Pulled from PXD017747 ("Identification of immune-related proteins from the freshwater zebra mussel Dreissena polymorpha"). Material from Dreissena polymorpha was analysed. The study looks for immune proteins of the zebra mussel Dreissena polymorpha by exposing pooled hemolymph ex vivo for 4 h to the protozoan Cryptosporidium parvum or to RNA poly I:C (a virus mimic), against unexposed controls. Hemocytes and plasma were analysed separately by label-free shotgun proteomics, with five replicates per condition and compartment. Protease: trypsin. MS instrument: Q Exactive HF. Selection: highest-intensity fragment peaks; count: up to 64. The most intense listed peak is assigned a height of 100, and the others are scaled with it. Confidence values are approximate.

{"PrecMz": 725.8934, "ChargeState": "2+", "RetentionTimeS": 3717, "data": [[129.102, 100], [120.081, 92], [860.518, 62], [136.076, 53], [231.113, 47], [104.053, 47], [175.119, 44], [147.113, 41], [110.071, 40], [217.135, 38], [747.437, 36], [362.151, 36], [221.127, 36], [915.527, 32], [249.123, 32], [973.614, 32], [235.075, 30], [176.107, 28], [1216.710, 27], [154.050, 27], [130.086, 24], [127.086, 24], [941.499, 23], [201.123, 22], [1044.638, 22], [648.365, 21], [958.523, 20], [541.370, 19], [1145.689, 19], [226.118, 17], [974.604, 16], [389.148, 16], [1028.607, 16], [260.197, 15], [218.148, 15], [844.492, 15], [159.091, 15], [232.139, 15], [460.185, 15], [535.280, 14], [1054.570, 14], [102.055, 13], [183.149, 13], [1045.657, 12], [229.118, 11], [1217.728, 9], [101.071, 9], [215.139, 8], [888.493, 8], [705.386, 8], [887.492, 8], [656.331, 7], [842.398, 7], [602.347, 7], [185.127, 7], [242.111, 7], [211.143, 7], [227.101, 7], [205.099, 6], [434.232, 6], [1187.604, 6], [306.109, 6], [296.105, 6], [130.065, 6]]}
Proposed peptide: SM(ox)ATAIIVITTTGR (0.90)
Formula: C61H111N17O21S
Precursor mass error: -9.6 ppm
Intensity explained: 29%
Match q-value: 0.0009
Protein match: Pyruvate kinase (DPMN_181123, A0A9D4I507)
Location: 475-488
Taxon: Dreissena polymorpha
Neutral mass: 1449.772 Da
Residues whose order the peaks leave open: S1-M2
Interpreted peaks: 104.053 is imm(M); 175.119 is y(1); 232.139 is y(2); 235.075 is b(2); 242.111 is b(3)-CH4SO; 306.109 is b(3); 389.148 is b(4)-H2O; 434.232 is y(4); 460.185 is b(5)-H2O; 535.280 is y(5); 648.365 is y(6); 747.437 is y(7); 860.518 is y(8); 973.614 is y(9); 1044.638 is y(10); 1145.689 is y(11); 1216.710 is y(12)